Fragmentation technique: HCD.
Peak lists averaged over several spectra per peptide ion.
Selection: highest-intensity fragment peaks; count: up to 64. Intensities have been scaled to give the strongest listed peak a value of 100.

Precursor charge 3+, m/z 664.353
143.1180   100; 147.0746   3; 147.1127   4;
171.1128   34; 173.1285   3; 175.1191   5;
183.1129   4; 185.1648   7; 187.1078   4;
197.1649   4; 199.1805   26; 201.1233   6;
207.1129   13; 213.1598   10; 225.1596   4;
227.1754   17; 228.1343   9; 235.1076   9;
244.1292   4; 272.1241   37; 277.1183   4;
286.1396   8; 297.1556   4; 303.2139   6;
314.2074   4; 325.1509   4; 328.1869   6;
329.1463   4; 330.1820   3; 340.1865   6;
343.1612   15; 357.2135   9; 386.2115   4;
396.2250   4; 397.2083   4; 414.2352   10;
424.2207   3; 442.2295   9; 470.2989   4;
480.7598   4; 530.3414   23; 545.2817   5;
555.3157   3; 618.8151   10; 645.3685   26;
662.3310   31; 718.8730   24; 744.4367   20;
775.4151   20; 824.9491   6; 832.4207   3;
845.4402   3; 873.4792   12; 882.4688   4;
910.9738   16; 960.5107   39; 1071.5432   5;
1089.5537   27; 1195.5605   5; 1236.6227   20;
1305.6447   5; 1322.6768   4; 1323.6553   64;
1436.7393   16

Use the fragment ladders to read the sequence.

The neutral mass is 1990.037 Da for the 3+ precursor at m/z 664.353.

y series, read from the C-terminus, starting from water plus a proton (19.018):
y1 147.1127: +128.0949 = K
y2 303.2139: +156.1012 = R
y4 530.3414: +227.1275 = possibly A + R, or L/I + N, or Q + V (order not shown)
y5 645.3685: +115.0271 = possibly D
y6 744.4367: +99.0682 = V
y7 873.4792: +129.0425 = E
y8 960.5107: +87.0315 = S
y9 1089.5537: +129.0430 = E
y10 1236.6227: +147.0690 = F
y11 1323.6553: +87.0326 = S
y12 1436.7393: +113.0840 = L/I
Final y -> MH+: 554.31 = a stretch of undetermined residues

We read the b series from the N-terminus, starting from a proton (1.007):
b2 171.1128: +170.1055 = possibly A + V, or G + L/I (order not shown)
b3 228.1343: +57.0215 = G
b4 343.1612: +115.0269 = D
b5 442.2295: +99.0683 = V
b6 555.3157: +113.0862 = L/I

Putting the steps together: [170.1055 Da]GDVLLSFESEV[115.0271 Da][227.1275 Da]RK. This is not a full sequence. L = Leu or Ile.

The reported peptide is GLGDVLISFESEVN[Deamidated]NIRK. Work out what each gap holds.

170.1055 = GL (calculated 170.106)
115.0271 = N[Deamidated] (calculated 115.027)
227.1275 = NI (calculated 227.127)
Its calculated mass is 1990.037 Da, and the precursor gives 1990.037.

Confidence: 95%
Matched peaks:
* 147.1127 = y1
* 303.2139 = y2
* 530.3414 = y4
* 645.3685 = y5
* 744.4367 = y6
* 873.4792 = y7
* 960.5107 = y8
* 480.7598 = y8^2
* 1089.5537 = y9
* 545.2817 = y9^2
* 1236.6227 = y10
* 618.8151 = y10^2
* 1323.6553 = y11
* 662.3310 = y11^2
* 1436.7393 = y12
* 718.8730 = y12^2
* 775.4151 = y13^2
* 824.9491 = y14^2
* 882.4688 = y15^2
* 910.9738 = y16^2
* 171.1128 = b2
* 228.1343 = b3
* 343.1612 = b4
* 442.2295 = b5
* 555.3157 = b6
* 1071.5432 = y9-H2O
* 1305.6447 = y11-H2O
* 325.1509 = b4-H2O
* 424.2207 = b5-H2O
* 143.1180 = a2
* 414.2352 = a5
* 173.1285 = int. IS-CO
* 183.1129 = int. IS-H2O
* 185.1648 = int. VL-CO
* 199.1805 = int. LI-CO
* 201.1233 = int. IS
* 207.1129 = int. SF-CO
* 213.1598 = int. VL
* 227.1754 = int. LI
* 235.1076 = int. SF
* 272.1241 = int. GDV
* 277.1183 = int. FE
* 286.1396 = int. LGD
* 314.2074 = int. LIS
* 328.1869 = int. DVL
* 329.1463 = int. VN[Deamidated]N